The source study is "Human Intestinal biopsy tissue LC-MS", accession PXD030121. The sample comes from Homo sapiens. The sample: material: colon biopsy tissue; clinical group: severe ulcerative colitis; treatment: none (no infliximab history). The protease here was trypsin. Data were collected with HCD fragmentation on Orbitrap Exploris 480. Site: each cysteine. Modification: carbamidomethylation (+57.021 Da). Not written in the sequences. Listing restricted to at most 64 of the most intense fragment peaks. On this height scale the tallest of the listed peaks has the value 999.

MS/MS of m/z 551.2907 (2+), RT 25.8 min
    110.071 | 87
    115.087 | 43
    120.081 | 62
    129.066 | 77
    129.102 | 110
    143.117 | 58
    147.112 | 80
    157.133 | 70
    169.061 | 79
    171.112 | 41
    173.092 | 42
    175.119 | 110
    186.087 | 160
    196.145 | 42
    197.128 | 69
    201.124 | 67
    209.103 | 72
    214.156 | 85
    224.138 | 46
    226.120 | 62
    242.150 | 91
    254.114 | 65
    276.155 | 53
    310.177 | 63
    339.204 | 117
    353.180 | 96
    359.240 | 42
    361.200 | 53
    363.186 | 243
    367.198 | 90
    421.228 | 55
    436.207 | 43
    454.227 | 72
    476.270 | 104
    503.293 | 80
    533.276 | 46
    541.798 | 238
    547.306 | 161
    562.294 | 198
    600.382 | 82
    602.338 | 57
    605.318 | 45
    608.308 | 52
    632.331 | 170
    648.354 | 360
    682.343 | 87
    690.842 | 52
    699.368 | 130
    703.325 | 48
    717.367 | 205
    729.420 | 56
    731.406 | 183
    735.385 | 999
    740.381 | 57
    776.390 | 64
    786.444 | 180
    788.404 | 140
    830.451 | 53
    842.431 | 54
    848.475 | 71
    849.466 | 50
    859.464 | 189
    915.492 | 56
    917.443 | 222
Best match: (pyro)-EAALSTALSEK
ID confidence: medium
Identified fragments:
    110.071 | 87 n/a
    115.087 | 43 n/a
    120.081 | 62 n/a
    129.066 | 77 n/a
    129.102 | 110 y1-H2O+
    143.117 | 58 n/a
    147.112 | 80 y1+
    157.133 | 70 n/a
    169.061 | 79 n/a
    171.112 | 41 n/a
    173.092 | 42 n/a
    175.119 | 110 n/a
    186.087 | 160 n/a
    196.145 | 42 n/a
    197.128 | 69 n/a
    201.124 | 67 n/a
    209.103 | 72 n/a
    214.156 | 85 n/a
    224.138 | 46 n/a
    226.120 | 62 a3+
    242.150 | 91 n/a
    254.114 | 65 b3+
    276.155 | 53 y2+
    310.177 | 63 n/a
    339.204 | 117 a4+
    353.180 | 96 n/a
    359.240 | 42 n/a
    361.200 | 53 n/a
    363.186 | 243 y3+
    367.198 | 90 b4+
    421.228 | 55 n/a
    436.207 | 43 n/a
    454.227 | 72 b5+
    476.270 | 104 y4+
    503.293 | 80 n/a
    533.276 | 46 n/a
    541.798 | 238 n/a
    547.306 | 161 y5+
    562.294 | 198 n/a
    600.382 | 82 n/a
    602.338 | 57 n/a
    605.318 | 45 n/a
    608.308 | 52 b7-H2O+
    632.331 | 170 n/a
    648.354 | 360 y6+
    682.343 | 87 n/a
    690.842 | 52 n/a
    699.368 | 130 n/a
    703.325 | 48 n/a
    717.367 | 205 n/a
    729.420 | 56 n/a
    731.406 | 183 n/a
    735.385 | 999 y7+
    740.381 | 57 n/a
    776.390 | 64 n/a
    786.444 | 180 n/a
    788.404 | 140 n/a
    830.451 | 53 n/a
    842.431 | 54 n/a
    848.475 | 71 y8+
    849.466 | 50 n/a
    859.464 | 189 n/a
    915.492 | 56 n/a
    917.443 | 222 n/a